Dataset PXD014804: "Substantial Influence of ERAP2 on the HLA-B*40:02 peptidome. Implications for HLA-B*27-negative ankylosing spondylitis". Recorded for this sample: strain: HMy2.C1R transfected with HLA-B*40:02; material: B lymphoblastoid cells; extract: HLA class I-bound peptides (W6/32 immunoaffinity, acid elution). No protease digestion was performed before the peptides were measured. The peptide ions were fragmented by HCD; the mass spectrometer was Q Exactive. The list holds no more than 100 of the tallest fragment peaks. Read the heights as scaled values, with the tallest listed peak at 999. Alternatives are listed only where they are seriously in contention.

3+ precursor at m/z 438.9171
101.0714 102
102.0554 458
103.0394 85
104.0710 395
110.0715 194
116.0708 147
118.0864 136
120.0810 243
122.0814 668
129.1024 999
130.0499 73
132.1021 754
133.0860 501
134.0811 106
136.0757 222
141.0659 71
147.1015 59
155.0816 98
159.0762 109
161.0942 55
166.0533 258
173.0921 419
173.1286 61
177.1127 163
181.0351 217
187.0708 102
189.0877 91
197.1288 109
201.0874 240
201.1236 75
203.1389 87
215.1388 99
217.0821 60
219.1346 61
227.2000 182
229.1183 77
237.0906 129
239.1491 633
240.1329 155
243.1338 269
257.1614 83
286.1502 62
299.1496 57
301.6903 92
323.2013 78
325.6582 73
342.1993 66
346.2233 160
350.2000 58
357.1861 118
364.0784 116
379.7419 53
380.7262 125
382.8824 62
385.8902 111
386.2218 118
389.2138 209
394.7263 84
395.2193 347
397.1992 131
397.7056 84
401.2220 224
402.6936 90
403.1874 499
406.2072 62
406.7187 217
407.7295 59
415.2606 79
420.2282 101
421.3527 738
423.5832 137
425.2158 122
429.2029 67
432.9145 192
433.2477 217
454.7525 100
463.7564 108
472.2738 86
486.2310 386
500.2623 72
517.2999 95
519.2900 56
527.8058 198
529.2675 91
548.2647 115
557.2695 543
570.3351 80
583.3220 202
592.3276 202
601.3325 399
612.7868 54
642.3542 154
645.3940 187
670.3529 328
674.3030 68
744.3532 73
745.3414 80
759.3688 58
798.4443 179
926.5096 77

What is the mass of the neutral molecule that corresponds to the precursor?
Evaluating 3 × (m/z − 1.00728) gives 1313.729 Da.

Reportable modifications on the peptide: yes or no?
No modifications to list.

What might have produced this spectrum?
REAEALKQKEL
Probability: 99%

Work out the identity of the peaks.
101.0714 → Imm-Q
102.0554 → Imm-E
132.1021 → y1
243.1338 → y2-H2O
286.1502 → b2
323.2013 → y5++
357.1861 → b3
379.7419 → y6++
415.2606 → y7++
432.9145 → p-H2O+++
433.2477 → p-NH3+++
454.7525 → b8-H2O++
463.7564 → b8++
486.2310 → b4
517.2999 → y4
519.2900 → b9-NH3++
527.8058 → b9++
557.2695 → b5
583.3220 → b10-H2O++
592.3276 → b10++
642.3542 → a6
645.3940 → y5
670.3529 → b6
798.4443 → b7
926.5096 → b8

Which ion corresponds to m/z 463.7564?
The ion b8++ gives the peak at m/z 463.7564; it corresponds to the first 8 residues (REAEALKQ), charge 2+.

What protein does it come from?
Microfibrillar-associated protein 1 (MFAP1, P55081), residues 215 to 225.